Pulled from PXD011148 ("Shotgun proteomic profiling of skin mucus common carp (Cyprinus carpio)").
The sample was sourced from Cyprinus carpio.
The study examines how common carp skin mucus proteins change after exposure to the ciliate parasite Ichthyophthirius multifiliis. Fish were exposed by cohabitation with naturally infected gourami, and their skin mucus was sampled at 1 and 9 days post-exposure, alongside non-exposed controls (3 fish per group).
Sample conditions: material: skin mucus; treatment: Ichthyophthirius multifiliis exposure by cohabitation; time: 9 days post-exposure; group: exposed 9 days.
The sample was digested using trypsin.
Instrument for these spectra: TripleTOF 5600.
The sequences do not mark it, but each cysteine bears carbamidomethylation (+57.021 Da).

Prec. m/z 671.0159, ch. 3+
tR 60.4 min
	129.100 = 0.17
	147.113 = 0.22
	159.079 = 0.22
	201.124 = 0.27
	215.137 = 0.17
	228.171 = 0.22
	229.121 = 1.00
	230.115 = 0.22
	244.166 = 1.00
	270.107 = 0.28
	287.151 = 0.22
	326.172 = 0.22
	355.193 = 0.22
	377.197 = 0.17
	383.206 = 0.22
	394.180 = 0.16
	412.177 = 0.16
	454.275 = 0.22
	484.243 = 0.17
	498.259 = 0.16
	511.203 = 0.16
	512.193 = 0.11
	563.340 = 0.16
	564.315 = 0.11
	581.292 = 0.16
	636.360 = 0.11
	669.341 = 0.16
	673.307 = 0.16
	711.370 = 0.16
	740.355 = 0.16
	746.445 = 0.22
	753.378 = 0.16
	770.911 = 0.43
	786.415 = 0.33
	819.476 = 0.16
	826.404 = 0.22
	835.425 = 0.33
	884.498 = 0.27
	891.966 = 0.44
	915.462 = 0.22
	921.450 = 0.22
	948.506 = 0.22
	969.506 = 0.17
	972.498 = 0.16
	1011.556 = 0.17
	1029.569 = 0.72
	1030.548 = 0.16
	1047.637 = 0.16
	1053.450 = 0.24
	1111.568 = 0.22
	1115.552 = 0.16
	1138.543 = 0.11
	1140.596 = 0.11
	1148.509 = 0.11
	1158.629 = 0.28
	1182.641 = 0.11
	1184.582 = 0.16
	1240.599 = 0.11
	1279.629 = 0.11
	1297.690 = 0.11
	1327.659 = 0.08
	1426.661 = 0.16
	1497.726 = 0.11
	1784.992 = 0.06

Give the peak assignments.
| m/z | ion |
|---|---|
| 147.113 | y1 |
| 244.166 | y2 |
| 746.445 | y7 |
| 1029.569 | y10 |
| 1158.629 | y11 |
| 636.360 | y12++ |
| 770.911 | y15++ |
| 835.425 | y16++ |
| 891.966 | y17++ |
| 229.121 | b2 |
| 740.355 | b7 |
| 1011.556 | y10-H2O |
| 1140.596 | y11-H2O |
| 826.404 | y16-H2O++ |
| 201.124 | a2 |
| 270.107 | int(GPD) |
| 326.172 | int(PDI) |

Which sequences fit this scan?
VEIEGPDIEGPEGGFKIPK, 0.99

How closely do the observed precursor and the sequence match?
Calc. m/z 671.0176, error -2.5 ppm.

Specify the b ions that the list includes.
b2 and b7.

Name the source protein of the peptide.
LOW QUALITY PROTEIN: neuroblast differentiation-associated protein AHNAK-like (LOC109077176, A0A9R0ADB4), residues 746 to 764 (other genes whose proteins hold it: 3).